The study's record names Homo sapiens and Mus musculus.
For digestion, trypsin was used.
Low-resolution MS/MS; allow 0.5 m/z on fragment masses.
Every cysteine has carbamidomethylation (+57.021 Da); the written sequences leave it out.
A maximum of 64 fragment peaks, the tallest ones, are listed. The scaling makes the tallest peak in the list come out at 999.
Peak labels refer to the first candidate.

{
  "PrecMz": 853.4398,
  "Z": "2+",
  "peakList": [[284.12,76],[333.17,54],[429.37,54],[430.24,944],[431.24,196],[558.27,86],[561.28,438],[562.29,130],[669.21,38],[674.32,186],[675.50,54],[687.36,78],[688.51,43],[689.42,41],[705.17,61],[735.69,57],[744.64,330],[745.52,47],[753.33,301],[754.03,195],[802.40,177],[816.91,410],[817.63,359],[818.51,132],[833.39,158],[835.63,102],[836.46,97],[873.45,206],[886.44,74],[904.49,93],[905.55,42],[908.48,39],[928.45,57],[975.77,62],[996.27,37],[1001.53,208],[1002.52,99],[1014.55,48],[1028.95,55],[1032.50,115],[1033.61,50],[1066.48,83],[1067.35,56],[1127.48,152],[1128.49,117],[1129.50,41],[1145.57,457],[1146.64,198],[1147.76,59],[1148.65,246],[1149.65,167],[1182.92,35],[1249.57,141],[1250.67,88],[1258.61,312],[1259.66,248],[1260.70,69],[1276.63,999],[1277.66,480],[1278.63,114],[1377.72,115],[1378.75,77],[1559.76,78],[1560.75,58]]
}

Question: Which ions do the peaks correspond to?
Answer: 333.17 -> y2 +WK, 430.24 -> y3 +P, 561.28 -> y4 +M, 674.32 -> y5 +L, 802.40 -> y6 +Q, 873.45 -> y7 +A, 1001.53 -> y8 +Q, 1148.65 -> y9 +F, 1249.57 -> y10 +T, 1377.72 -> y11 +Q, 753.33 -> y12^2+ +Q, 558.27 -> b5, 833.39 -> b7 +FQ, 904.49 -> b8 +A, 1032.50 -> b9 +Q, 1145.57 -> b10 +L, 1276.63 -> b11 +M, 1559.76 -> b13 +PW, 687.36 -> b6-18, 886.44 -> b8-18, 1014.55 -> b9-18, 1127.48 -> b10-18, 1258.61 -> b11-18, 429.37 -> a4, 431.24 -> y3 iso1, 562.29 -> y4 iso1, 675.50 -> y5 iso1, 688.51 -> b6-18 iso1, 905.55 -> b8 iso1, 1002.52 -> y8 iso1, 1033.61 -> b9 iso1, 1128.49 -> b10-18 iso1, 1146.64 -> b10 iso1, 1149.65 -> y9 iso1, 1250.67 -> y10 iso1, 1259.66 -> b11-18 iso1, 1277.66 -> b11 iso1, 1378.75 -> y11 iso1, 1560.75 -> b13 iso1

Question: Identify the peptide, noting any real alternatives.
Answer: {"SIQQTFQAQLMPWK": "near certain"}

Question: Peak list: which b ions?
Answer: b5, b7, b8, b9, b10, b11 and b13.

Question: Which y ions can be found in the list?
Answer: y2, y3, y4, y5, y6, y7, y8, y9, y10, y11 and y12.